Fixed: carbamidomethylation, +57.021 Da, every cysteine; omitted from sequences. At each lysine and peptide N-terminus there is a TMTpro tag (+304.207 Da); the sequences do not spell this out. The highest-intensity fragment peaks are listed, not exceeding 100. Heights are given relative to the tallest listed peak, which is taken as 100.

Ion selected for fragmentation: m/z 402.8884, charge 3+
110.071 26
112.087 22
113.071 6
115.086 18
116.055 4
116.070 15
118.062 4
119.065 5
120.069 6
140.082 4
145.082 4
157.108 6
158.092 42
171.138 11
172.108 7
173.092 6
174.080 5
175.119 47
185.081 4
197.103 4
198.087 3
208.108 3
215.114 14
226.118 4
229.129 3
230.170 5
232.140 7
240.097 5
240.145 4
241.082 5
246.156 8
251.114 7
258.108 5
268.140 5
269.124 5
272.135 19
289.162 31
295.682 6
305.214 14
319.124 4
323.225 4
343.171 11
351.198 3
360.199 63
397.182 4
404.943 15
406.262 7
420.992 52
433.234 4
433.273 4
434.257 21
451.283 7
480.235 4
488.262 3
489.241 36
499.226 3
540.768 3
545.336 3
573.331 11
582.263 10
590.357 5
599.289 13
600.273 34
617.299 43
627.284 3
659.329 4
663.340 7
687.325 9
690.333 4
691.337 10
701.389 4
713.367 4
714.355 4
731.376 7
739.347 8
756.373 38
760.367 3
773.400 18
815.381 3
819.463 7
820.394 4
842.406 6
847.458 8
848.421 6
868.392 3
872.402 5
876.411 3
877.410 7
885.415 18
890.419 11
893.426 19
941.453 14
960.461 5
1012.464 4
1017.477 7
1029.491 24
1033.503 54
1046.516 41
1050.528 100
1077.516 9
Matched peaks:
y_1 175.119
y_2 232.140
y_3 289.162
y_4 360.199
y_5 489.241
y_6 617.299
y_7 773.400
b_1 434.257
b_2 590.357
b_2++ 295.682
b_4 847.458
b_6++ 488.262
y_1-H2O 157.108
y_1-NH3 158.092
y_2-NH3 215.114
y_3-NH3 272.135
y_4-NH3 343.171
y_6-H2O 599.289
y_6-NH3 600.273
y_7-NH3 756.373
b_2-NH3 573.331
b_3-NH3 701.389
b_3-NH3++ 351.198
a_1 406.262
a_4 819.463
int. EAG-H2O 240.097
int. EAG 258.108
R-NH3 immonium 112.087
cleaved tag 305.214
Best match: ERQEAGGR
Confidence: 99%
Calculated monoisotopic mass: 1205.6437 Da
Neutral mass: 1205.643 Da
Order not fixed by the main ion series: none

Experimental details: Sample: Mus musculus. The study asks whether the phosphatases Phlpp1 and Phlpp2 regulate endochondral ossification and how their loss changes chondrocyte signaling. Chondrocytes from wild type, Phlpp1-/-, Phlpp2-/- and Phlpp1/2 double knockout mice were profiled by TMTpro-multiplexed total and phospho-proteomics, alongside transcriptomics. Sample conditions: material: chondrocytes; extract: total protein (unenriched); fraction: 09. Proteins were digested with trypsin. The instrument used was Orbitrap Fusion Lumos.